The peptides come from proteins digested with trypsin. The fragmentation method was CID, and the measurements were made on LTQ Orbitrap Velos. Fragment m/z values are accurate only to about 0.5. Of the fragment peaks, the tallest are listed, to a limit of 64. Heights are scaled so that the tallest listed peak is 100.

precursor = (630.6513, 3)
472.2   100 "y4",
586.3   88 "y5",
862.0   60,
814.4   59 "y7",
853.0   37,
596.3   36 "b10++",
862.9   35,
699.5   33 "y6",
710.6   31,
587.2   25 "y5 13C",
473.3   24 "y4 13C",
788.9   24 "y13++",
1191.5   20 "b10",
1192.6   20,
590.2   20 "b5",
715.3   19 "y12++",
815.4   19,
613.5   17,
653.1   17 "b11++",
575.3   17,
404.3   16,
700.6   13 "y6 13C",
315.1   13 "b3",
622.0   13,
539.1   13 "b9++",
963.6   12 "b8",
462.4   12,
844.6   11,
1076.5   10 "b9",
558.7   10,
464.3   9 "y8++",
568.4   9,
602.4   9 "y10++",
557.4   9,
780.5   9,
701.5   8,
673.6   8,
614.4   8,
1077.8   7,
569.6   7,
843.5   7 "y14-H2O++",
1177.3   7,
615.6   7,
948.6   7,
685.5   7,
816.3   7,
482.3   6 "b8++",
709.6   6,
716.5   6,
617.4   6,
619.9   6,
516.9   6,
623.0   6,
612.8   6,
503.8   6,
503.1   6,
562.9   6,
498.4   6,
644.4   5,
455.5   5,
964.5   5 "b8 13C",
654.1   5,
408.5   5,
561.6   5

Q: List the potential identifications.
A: GEQFKPEFLDINPNNK
Confidence: 0.99

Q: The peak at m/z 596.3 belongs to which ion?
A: That's b10++ at m/z 596.3, in other words the first 10 residues (GEQFKPEFLD), charge 2+.

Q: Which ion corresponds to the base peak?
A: m/z 472.2 is assigned as y4, that is, the last 4 residues (PNNK), charge 1+.

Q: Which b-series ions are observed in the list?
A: b3, b5, b8, b9, b10 and b11.

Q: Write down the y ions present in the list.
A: y4, y5, y6, y7, y8, y10, y12 and y13.